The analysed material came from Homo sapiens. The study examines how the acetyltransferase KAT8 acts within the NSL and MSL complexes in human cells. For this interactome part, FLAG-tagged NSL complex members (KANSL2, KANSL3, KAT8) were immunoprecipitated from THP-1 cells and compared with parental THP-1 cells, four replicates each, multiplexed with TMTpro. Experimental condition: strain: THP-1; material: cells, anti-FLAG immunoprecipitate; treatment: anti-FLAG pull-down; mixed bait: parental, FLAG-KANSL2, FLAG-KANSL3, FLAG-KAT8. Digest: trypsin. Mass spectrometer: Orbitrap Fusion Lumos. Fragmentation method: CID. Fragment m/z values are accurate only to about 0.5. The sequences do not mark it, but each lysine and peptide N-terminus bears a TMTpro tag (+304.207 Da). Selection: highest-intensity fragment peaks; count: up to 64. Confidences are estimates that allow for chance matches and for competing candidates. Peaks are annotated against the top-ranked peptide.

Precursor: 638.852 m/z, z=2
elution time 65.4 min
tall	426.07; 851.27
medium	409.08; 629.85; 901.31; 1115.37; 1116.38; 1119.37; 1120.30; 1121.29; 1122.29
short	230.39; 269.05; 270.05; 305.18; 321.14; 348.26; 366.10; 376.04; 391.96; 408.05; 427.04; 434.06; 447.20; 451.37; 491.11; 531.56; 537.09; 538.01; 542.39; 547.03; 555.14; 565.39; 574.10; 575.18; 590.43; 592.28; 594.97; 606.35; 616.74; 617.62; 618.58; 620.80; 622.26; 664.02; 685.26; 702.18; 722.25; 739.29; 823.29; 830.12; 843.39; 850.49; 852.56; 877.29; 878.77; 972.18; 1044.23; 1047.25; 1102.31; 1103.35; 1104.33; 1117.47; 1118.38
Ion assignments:
ion	m/z
y5-H2O++	269.05
a1	348.26
b1	376.04
y4-H2O	408.05
y4-NH3	409.08
y4	426.07
y4 isotope	427.04
b2	447.20
b3	575.18
parent-H2O++	629.85
y6	702.18
b4	722.25
a5	823.29
y7	830.12
b5	851.27
y8	901.31
Putative peptide: AAQFEPPGR (confident)
PTMs: only the fixed ones
Elemental formula: C51[13C]7H90N14[15N]2O16
Monoisotopic mass: 1275.6896 Da
Matched intensity: 62%
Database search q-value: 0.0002
Measured neutral mass: 1275.689 Da
Order not fixed by the main ion series: P6-R9